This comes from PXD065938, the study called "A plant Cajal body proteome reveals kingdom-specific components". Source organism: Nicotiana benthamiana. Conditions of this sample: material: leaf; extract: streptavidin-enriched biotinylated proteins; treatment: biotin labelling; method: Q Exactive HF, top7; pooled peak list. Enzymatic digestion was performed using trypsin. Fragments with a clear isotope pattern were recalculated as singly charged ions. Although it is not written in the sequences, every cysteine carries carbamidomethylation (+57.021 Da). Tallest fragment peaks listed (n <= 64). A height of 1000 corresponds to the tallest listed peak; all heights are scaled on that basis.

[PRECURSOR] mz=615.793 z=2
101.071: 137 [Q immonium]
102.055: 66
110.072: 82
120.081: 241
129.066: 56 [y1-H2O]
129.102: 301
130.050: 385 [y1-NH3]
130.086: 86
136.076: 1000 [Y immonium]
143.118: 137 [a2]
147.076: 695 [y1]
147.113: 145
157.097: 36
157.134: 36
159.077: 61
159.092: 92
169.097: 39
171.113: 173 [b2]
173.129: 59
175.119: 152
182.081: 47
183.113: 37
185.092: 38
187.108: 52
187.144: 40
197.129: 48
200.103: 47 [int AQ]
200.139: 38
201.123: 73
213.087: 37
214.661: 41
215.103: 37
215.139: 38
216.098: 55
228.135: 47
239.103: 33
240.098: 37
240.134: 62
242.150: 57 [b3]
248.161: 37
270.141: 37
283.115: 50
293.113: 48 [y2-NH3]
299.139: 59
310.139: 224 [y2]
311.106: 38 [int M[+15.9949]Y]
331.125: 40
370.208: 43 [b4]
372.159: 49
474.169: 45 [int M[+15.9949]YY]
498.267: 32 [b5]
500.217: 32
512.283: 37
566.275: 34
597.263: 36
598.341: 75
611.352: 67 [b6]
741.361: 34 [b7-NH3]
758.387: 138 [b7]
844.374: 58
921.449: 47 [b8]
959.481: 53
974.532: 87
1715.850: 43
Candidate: VAAQQLM[+15.9949]YYQ [99%]
Mods: oxidation on M7
Calculated monoisotopic mass: 1229.5751 Da
Explained intensity: 54%
Backbone bonds with an ion: 8 of 9
Termini: one end was not made by the enzyme